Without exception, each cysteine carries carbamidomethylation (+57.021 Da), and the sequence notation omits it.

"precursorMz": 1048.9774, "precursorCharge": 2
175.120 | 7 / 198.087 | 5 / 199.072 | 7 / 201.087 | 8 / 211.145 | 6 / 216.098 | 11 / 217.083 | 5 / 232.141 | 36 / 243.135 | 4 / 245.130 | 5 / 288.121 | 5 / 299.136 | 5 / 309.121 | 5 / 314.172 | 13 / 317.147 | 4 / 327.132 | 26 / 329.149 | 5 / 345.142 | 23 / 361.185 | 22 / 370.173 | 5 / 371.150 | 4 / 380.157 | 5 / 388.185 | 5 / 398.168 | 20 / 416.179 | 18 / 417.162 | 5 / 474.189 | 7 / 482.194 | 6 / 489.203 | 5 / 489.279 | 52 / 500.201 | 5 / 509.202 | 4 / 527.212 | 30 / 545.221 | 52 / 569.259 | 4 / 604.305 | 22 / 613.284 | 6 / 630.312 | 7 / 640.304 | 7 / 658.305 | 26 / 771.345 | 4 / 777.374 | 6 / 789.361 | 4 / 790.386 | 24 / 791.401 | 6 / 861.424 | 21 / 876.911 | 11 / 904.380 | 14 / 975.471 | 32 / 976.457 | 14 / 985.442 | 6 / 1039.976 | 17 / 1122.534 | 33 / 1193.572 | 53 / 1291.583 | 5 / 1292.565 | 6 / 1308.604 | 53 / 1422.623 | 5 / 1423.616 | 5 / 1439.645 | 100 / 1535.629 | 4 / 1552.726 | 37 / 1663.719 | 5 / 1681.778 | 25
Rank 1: AGSEAEIMDAFNAWDKEGR
Posterior probability: 99%
Mods: none
Theoretical neutral mass: 2095.9269 Da
Precursor error: +6.4 ppm
Intensity explained: 87%
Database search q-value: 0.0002
Organism: Nematostella vectensis
Precursor neutral mass: 2095.940 Da
Order not fixed by the main ion series: A1-S3
Identified fragments: 1439.645 is y12, 1308.604 is y11, 1193.572 is y10, 489.279 is y4, 545.221 is b6, 1552.726 is y13, 232.141 is y2, 1122.534 is y9, 975.471 is y8, 527.212 is b6-H2O, 658.305 is b7, 327.132 is b4-H2O, 1681.778 is y14, 790.386 is y6, 345.142 is b4, 361.185 is y3, 604.305 is y5, 861.424 is y7, 398.168 is b5-H2O, 416.179 is b5, 1039.976 is precursor-H2O 2+, 904.380 is b9, 314.172 is AEI internal, 876.911 is y15 2+, 216.098 is b3, 201.087 is EA internal, 175.120 is y1, 630.312 is a7, 199.072 is SE-H2O internal, 1423.616 is y12-NH3 13C, 288.121 is SEA internal, 198.087 is b3-H2O, 217.083 is SE internal, 1291.583 is y11-NH3, 388.185 is a5, 1422.623 is y12-NH3, 489.203 is EIMD internal, 417.162 is SEAE internal, 243.135 is EI internal, 317.147 is a4, 771.345 is b8-H2O

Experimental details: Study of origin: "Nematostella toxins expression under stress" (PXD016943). This sample is of Nematostella vectensis origin. Sample details: material: whole polyps (3 females pooled); strain: North Carolina population; treatment: control (20 °C, normal conditions). Digestion protease: trypsin. Instrument used: Q Exactive. Fragmentation used: HCD.